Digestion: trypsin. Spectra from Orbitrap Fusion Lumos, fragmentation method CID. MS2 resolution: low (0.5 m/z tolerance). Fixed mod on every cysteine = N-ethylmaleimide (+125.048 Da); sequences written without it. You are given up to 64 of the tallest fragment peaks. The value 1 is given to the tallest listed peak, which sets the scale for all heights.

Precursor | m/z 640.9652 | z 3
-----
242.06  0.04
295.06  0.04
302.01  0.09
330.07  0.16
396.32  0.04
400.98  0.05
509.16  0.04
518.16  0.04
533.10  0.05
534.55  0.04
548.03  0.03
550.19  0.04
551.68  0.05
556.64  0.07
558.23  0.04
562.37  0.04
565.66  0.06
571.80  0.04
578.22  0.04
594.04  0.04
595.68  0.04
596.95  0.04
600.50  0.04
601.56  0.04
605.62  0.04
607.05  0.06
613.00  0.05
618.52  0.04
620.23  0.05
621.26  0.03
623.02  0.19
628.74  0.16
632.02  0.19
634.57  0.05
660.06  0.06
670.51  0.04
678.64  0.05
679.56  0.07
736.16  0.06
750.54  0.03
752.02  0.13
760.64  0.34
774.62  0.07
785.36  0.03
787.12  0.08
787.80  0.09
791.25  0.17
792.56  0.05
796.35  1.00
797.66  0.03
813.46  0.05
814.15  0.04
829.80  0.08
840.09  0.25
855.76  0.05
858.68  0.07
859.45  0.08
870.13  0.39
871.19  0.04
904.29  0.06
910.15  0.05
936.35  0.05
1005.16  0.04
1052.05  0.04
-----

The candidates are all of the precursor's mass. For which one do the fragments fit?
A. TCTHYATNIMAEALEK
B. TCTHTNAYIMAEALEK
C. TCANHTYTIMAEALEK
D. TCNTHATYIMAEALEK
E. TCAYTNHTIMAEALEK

Answer: E (TCAYTNHTIMAEALEK).

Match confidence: very high
Fragment assignments: y(7) (791.25), y(8) (904.29), y(10)++ (571.80), y(11)++ (628.74), y(13)++ (760.64), y(14)++ (796.35), b(2) (330.07), b(3) (400.98), b(8)++ (509.16), b(9)++ (565.66), y(13)-H2O++ (752.02), y(14)-H2O++ (787.12), a(2) (302.01)